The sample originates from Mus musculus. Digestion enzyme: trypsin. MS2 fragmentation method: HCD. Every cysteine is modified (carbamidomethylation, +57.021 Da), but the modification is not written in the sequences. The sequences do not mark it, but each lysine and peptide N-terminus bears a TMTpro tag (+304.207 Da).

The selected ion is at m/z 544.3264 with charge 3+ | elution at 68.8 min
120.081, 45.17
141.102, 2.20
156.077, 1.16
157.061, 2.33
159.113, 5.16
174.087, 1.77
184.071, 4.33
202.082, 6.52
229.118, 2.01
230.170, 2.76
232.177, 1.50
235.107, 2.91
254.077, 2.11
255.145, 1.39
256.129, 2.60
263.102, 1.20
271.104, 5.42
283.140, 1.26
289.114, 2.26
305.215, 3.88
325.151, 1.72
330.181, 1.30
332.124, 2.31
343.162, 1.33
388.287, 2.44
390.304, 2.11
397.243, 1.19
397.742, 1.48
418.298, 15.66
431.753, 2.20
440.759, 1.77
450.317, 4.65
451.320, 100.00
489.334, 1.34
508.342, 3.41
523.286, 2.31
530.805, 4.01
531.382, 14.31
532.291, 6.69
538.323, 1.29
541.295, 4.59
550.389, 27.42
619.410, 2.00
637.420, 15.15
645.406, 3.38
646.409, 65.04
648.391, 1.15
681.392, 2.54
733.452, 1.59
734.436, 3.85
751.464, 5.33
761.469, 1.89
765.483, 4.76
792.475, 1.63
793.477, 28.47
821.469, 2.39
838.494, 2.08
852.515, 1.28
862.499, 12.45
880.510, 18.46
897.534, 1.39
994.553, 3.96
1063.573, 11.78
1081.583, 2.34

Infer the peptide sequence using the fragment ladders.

Precursor m/z = 544.3264, charge = 3+, neutral mass = 1629.957 Da.

y-ion ladder, read starting at the C-terminus, from H2O plus a proton (19.018):
y1 451.320: +432.302 = K(+304.21)
y2 550.389: +99.069 = V
y3 637.420: +87.031 = S
y4 751.464: +114.044 = N
y5 838.494: +87.030 = S
MH+ minus the last y ion: 792.47 = a gap, left open

b series from the N-terminal end, starting value H+ (1.007):
b1 418.298: +417.291 = L/I with the terminal +304.21
b2 531.382: +113.084 = L/I
b3 646.409: +115.027 = D
b4 793.477: +147.068 = F
b5 880.510: +87.033 = S
b6 994.553: +114.043 = N
b7 1081.583: +87.030 = S
MH+ - H2O - last b ion: 531.37 = a gap (could be K(+304.21) + V, in either order)

The matched peptide reads LIDFSNSVK and has a calculated mass of 1629.959 Da. The ladders do not distinguish L from I.

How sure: 99%
Interpreted peaks: 120.081 (immonium F), 174.087 (int(SN-CO)), 184.071 (int(SN-H2O)), 202.082 (int(SN)), 229.118 (int(ID)), 235.107 (int(FS)), 263.102 (int(DF)), 271.104 (int(SNS-H2O)), 289.114 (int(SNS)), 305.215 (tag ion), 390.304 (a1), 418.298 (b1), 451.320 (y1), 531.382 (b2), 538.323 (precursor-H2O+++), 550.389 (y2), 619.410 (y3-H2O), 637.420 (y3), 646.409 (b3), 733.452 (y4-H2O), 734.436 (y4-NH3), 751.464 (y4), 765.483 (a4), 793.477 (b4), 821.469 (y5-NH3), 838.494 (y5), 852.515 (a5), 862.499 (b5-H2O), 880.510 (b5), 994.553 (b6), 1063.573 (b7-H2O), 1081.583 (b7)